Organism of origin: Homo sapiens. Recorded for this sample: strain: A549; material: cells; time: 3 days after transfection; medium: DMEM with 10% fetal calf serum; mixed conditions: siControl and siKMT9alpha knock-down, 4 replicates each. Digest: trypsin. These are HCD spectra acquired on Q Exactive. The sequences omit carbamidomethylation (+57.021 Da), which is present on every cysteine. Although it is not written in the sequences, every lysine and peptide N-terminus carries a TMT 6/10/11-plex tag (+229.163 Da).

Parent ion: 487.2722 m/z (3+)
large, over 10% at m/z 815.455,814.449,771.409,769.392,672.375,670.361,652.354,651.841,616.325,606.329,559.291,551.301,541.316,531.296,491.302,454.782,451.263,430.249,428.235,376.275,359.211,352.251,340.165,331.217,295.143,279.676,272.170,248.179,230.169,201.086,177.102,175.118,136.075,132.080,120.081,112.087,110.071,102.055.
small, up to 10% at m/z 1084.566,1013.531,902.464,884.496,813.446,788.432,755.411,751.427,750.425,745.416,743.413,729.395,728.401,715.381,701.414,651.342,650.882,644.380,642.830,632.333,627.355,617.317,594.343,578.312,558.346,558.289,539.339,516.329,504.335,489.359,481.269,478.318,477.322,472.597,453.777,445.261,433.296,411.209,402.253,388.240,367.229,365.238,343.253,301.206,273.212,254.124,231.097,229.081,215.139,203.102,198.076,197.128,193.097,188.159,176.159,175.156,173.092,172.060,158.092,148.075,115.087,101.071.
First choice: EAELTEINRR
How sure: 0.99
Modifications: only the fixed ones
Mass error: -3.1 ppm
Intensity explained: 40%
Backbone bonds with an ion: 8 of 9
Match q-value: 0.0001
Protein match: 1-phosphatidylinositol 4,5-bisphosphate phosphodiesterase beta-3 (PLCB3, Q01970)
Residues: 1118-1127
Observed mass: 1458.795 Da
Order taken from the database: T5-E6
Annotation:
| m/z | ion |
|---|---|
| 102.055 | Imm-E |
| 112.087 | Imm-R-NH3 |
| 158.092 | y1-NH3 |
| 175.118 | y1 |
| 230.169 | intact tag |
| 279.676 | y4++ |
| 331.217 | y2 |
| 359.211 | b1 |
| 402.253 | a2 |
| 428.235 | y3-NH3 |
| 430.249 | b2 |
| 445.261 | y3 |
| 451.263 | y7++ |
| 481.269 | p-H2O+++ |
| 531.296 | a3 |
| 541.316 | y4-NH3 |
| 551.301 | y9++ |
| 558.346 | y4 |
| 559.291 | b3 |
| 644.380 | a4 |
| 670.361 | y5-NH3 |
| 672.375 | b4 |
| 755.411 | b5-H2O |
| 771.409 | y6-NH3 |
| 788.432 | y6 |
| 884.496 | y7-NH3 |
| 902.464 | b6 |
| 1013.531 | y8-NH3 |
| 1084.566 | y9-NH3 |